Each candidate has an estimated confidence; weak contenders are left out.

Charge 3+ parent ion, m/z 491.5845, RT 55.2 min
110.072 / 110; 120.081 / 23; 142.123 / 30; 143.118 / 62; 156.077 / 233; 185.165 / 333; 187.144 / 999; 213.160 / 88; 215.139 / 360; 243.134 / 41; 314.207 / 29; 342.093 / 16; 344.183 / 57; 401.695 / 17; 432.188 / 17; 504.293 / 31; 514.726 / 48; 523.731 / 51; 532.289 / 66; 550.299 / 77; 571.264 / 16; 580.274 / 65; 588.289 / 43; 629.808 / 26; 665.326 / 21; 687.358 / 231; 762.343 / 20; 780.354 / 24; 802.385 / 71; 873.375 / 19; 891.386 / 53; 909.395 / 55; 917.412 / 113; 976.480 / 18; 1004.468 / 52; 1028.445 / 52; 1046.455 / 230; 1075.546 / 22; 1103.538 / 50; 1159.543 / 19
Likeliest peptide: TLVIEDDVRFEH - 99%
Mods: none
Elemental formula: C65H101N17O22
Calculated monoisotopic mass: 1471.7307 Da
Intensity explained: 86%
Protein's organism: Homo sapiens
Measured neutral mass: 1471.732 Da
Identified fragments: 110.072 -> imm(H), 120.081 -> imm(F), 156.077 -> y1, 185.165 -> internal LV-CO, 187.144 -> a2, 213.160 -> internal LV, 215.139 -> b2, 243.134 -> internal IE, 314.207 -> b3, 344.183 -> y5(2+), 401.695 -> y6(2+), 432.188 -> y3, 514.726 -> y8-H2O(2+), 523.731 -> y8(2+), 532.289 -> internal VRFE, 571.264 -> y4-NH3, 580.274 -> y9(2+), 588.289 -> y4, 629.808 -> y10(2+), 687.358 -> y5, 802.385 -> y6, 917.412 -> y7, 1028.445 -> y8-H2O, 1046.455 -> y8, 1159.543 -> y9

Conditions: Taxonomy: Homo sapiens. Fragmentation was carried out by HCD.